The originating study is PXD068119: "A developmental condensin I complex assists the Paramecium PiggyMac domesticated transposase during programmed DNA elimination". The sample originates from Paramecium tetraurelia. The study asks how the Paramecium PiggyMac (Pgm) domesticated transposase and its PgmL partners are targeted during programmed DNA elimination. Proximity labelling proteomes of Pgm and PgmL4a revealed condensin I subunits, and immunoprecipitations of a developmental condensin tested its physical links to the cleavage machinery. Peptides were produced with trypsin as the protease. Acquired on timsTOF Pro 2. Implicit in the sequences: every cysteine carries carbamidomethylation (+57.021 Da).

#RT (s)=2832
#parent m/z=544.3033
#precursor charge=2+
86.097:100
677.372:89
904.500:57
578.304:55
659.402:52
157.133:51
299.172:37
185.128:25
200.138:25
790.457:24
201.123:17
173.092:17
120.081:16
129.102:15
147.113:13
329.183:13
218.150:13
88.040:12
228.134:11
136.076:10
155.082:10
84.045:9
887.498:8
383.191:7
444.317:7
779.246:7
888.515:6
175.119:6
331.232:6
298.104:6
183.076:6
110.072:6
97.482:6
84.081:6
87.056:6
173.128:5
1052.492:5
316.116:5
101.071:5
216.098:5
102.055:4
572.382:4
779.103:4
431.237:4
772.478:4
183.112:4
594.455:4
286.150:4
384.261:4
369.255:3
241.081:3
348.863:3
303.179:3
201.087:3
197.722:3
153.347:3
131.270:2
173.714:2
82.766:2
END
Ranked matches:
  EADISQIIAK - firm
PTMs: none
Chemical formula: C47H82N12O17
Precursor mass error: -0.0 ppm
Bonds covered: 8 of 9
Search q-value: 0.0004
Annotation:
m/z 147.113: y1
m/z 218.150: y2
m/z 331.232: y3
m/z 444.317: y4
m/z 572.382: y5
m/z 659.402: y6
m/z 772.478: y7
m/z 201.087: b2
m/z 316.116: b3
m/z 129.102: y1-H2O
m/z 200.138: y2-H2O
m/z 201.123: y2-NH3
m/z 183.076: b2-H2O
m/z 298.104: b3-H2O
m/z 102.055: a1
m/z 173.092: a2
m/z 329.183: int(ISQ)
m/z 84.045: immonium E-H2O
m/z 84.081: immonium K-NH3
m/z 86.097: immonium L/I
m/z 88.040: immonium D
m/z 101.071: immonium Q
Looks chimeric with: AINIVFQQR, 2+, precursor 544.81. Ions: y1 175.119, b2 185.128, b3 299.172, y2 303.179, y3 431.237, y4 578.304, y5 677.372, y6 790.457, y7 904.500